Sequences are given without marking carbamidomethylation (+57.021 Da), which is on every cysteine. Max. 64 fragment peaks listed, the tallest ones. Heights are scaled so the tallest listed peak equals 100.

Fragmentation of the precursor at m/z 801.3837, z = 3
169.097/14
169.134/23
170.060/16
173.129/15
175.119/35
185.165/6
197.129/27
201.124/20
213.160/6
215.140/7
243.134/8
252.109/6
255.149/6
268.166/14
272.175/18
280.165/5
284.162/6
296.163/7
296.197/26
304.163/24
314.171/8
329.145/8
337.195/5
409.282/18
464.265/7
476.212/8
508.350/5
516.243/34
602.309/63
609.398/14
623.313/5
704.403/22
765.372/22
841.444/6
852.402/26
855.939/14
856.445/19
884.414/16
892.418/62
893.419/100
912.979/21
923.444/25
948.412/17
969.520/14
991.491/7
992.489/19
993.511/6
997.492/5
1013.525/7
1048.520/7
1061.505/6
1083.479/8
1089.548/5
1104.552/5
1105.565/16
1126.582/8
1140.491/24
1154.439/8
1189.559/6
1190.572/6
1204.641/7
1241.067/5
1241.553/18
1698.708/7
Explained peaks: a2 = 173.129, y1 = 175.119, int. IT-H2O = 197.129, b2 = 201.124, int. IT = 215.140, b5++ = 296.163, b9-NH3++ = 516.243, y5 = 602.309, b11-NH3++ = 623.313, b6 = 704.403, y6 = 765.372, y7 = 852.402, b16-NH3++ = 892.418, y8 = 923.444, b18-NH3++ = 997.492, b9 = 1048.520, y9 = 1083.479, y10 = 1140.491, y11 = 1241.553
Putative IDs: {"VTFDKLPSCITGCASYPLCGR": "confident, 99%"}
PTMs: only the fixed ones | Formula: C103H164N28O32S3 | Calculated monoisotopic mass: 2401.1229 Da | Error: +2.7 ppm | Cleavages seen: 12 of 20

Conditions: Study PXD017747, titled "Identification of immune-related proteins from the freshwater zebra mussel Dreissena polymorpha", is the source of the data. In terms of species, the sample is from Dreissena polymorpha. Digested with trypsin. For these measurements the instrument was Q Exactive HF.